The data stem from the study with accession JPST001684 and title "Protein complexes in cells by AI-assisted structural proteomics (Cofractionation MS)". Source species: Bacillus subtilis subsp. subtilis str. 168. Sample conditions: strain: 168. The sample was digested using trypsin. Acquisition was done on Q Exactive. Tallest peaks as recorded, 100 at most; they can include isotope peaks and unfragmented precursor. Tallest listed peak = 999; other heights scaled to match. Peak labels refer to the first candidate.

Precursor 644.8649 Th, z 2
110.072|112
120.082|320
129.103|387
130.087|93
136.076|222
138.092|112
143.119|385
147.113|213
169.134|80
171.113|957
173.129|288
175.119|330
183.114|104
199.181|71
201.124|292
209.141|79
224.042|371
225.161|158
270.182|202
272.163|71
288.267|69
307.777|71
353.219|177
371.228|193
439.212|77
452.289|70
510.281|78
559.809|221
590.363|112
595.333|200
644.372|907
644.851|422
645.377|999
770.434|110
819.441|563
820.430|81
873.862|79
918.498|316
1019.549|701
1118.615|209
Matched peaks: 147.11 (y1); 590.36 (y5); 819.44 (y7); 918.50 (y8); 1019.55 (y9); 510.28 (y9++); 1118.62 (y10); 559.81 (y10++); 595.33 (y11++); 171.11 (b2); 270.18 (b3); 371.23 (b4); 129.10 (y1-H2O); 130.09 (y1-NH3); 353.22 (b4-H2O); 452.29 (b5-H2O); 143.12 (a2); 173.13 (internal-VT-CO); 183.11 (internal-VT-H2O); 201.12 (internal-VT); 272.16 (internal-AVT)
Best candidate: VAVTVNDSISRK, 99%
Modifications: none; Molecular formula: C54H97N17O19; Precursor error: +0.5 ppm; Explained intensity: 56%; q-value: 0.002; Protein's organism: Bacillus subtilis; Residues the ladder does not order: N6-D7, S8-R11